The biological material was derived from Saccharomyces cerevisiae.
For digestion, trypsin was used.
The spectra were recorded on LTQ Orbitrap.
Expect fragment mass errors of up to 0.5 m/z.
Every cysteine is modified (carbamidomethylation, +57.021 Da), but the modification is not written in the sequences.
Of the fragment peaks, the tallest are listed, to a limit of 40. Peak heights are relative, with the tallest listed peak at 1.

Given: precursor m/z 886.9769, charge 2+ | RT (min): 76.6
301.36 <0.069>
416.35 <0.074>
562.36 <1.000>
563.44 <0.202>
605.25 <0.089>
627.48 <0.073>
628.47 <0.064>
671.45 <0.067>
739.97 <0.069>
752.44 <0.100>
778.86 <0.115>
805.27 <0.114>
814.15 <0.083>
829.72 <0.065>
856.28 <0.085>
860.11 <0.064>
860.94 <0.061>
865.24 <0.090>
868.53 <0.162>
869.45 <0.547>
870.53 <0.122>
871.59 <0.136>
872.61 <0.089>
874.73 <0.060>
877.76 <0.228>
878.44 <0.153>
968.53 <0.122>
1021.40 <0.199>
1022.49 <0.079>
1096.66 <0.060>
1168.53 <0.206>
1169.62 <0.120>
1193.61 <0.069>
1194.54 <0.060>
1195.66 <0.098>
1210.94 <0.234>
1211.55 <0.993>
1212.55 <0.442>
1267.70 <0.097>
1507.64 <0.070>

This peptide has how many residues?
15 residues long.

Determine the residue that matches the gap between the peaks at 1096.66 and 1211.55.
The peaks are 114.89 apart, matching aspartate (D) with residue mass 115.03.

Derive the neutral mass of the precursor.
Result 1771.939 Da; calc: (m/z − 1.00728) × 2.

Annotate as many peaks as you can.
562.36 → y5
563.44 → y5 isotope
605.25 → b5
752.44 → b6
805.27 → y7
877.76 → precursor-18^2+
968.53 → b8
1021.40 → y9
1022.49 → y9 isotope
1096.66 → b9
1168.53 → y10
1169.62 → y10 isotope
1193.61 → b10-18
1211.55 → b10
1212.55 → b10 isotope
1267.70 → y11

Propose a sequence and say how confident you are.
* K(+6)LEEVFSEQDPAQLK(+6), 99%

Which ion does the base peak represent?
m/z 562.36 is assigned as y5, that is, the last 5 residues (PAQLK), charge 1+.

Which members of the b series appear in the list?
b5, b6, b8, b9 and b10.

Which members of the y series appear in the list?
y5, y7, y9, y10 and y11.